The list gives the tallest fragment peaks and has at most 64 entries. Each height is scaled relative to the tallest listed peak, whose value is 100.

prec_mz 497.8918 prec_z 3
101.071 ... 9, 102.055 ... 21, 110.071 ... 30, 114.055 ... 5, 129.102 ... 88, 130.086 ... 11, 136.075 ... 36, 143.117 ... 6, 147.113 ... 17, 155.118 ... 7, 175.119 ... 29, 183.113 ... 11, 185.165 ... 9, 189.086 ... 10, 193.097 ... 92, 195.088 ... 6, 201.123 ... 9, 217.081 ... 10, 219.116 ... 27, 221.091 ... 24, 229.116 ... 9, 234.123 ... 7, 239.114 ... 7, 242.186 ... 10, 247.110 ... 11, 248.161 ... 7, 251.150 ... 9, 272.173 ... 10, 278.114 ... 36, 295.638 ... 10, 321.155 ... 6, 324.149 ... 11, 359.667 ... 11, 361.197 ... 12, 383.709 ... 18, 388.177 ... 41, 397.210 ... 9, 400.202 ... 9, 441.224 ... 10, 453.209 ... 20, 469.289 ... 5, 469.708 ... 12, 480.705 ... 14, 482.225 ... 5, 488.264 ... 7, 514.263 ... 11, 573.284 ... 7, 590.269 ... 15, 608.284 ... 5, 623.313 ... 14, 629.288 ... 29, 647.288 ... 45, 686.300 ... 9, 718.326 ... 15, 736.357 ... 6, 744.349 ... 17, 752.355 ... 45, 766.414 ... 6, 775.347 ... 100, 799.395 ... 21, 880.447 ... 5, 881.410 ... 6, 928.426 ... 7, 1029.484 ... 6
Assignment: M(ox)VSETEGLDEHTK 99%
Calculated mass: 1490.6559 Da
Error: -1.6 ppm
Bond coverage: 7 of 12
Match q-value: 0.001
Stretches of unproven order: M1-V2, S3-E4, T5-E6, G7-L8, E10-H11
Peaks accounted for: 147.113 y1 +K, 248.161 y2 +T, 514.263 y4 +EH, 629.288 y5 +D, 799.395 y7 +GL, 400.202 y7²⁺, 1029.484 y9 +TE, 247.110 b2 +M(ox)V, 129.102 y1-H2O, 130.086 y1-NH3, 183.113 b2-CH4SO, 686.300 b7-CH4SO, 219.116 a2, 102.055 imm. E, 110.071 imm. H

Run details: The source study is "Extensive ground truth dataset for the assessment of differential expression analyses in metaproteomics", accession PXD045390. Peptides were generated by digestion with trypsin. Measured on Orbitrap Exploris 480 (HCD).